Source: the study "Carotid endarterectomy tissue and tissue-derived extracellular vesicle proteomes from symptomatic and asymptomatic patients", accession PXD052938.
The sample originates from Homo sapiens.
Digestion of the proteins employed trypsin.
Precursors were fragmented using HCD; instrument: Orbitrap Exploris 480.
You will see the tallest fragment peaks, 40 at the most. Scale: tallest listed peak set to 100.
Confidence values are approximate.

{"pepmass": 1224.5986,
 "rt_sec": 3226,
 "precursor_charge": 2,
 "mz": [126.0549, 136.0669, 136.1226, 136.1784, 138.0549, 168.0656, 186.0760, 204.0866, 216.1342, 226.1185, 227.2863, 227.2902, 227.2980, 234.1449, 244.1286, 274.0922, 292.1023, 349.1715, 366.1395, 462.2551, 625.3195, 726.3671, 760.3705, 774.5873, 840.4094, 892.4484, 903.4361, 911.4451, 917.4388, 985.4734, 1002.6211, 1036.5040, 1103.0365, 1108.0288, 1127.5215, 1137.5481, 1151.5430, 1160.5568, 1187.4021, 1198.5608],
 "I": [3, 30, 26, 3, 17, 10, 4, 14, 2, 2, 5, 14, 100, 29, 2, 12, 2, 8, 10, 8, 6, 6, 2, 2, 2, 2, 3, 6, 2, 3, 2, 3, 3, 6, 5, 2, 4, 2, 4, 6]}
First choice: GSVLSREYSGTIASEANTYLN(deam)SK
Estimated confidence: 99%
Lower-ranked matches: none
Modified residues: deamidation on N21; Formula: C104H166N28O40; Precursor mass error: +0.4 ppm; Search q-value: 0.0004; Protein: Apolipoprotein B-100 (APOB, P04114); Location: 3502-3524; Observed mass: 2447.183 Da; Order taken from the database: G1-V3, L4-Y8, S9-G10, S14-E15
Peak labels: 216.13 is a3+; 226.12 is b3-H2O+; 234.14 is y2+; 244.13 is b3+; 349.17 is y3+; 462.26 is y4+; 625.32 is y5+; 726.37 is y6+; 760.37 is b15-H2O++; 840.41 is y7+; 892.45 is b8+; 903.44 is b18-H2O++; 911.45 is y8+; 1036.50 is b10+; 1103.04 is y20++; 1108.03 is b21++; 1127.52 is y10+; 1137.55 is b11+; 1151.54 is b22++; 1198.56 is y11+